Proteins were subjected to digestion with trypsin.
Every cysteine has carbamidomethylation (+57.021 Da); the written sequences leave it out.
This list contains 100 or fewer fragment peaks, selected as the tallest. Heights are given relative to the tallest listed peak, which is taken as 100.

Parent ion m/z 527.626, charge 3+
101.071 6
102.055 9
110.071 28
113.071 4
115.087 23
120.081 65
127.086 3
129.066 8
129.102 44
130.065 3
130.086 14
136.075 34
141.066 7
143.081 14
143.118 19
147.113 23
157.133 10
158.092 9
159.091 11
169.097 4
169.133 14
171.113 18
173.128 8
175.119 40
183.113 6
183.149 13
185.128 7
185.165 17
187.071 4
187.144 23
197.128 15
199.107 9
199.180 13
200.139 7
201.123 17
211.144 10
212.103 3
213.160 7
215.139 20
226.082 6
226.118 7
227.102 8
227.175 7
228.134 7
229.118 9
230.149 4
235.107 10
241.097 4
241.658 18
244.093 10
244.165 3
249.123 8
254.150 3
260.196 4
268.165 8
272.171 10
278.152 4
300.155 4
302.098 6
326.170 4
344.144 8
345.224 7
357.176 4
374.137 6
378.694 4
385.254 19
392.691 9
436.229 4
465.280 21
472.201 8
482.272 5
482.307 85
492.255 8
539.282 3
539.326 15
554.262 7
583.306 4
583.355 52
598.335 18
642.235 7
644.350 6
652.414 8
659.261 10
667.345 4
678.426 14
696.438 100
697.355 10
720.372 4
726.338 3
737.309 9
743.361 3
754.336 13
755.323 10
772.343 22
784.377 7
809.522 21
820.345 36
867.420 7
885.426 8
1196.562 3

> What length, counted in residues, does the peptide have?
The peptide has 15 residues.

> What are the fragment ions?
y1 175.12, y3 385.25, y4 482.31, y4++ 241.66, y5 583.36, y6 696.44, y7 809.52, b2 143.08, b7 659.26, b8 772.34, b9 885.43, y1-NH3 158.09, y4-NH3 465.28, y6-H2O 678.43, b7-NH3 642.24, b8-H2O 754.34, b8-NH3 755.32, b9-H2O 867.42, a2 115.09, int(ENI) 357.18, int(DENI) 472.20, immonium E 102.06

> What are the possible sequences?
AAGTDENILLTPPIR (very high, 99%)

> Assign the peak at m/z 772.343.
m/z 772.343 is labelled b8, which refers to the first 8 residues (AAGTDENI), charge 1+.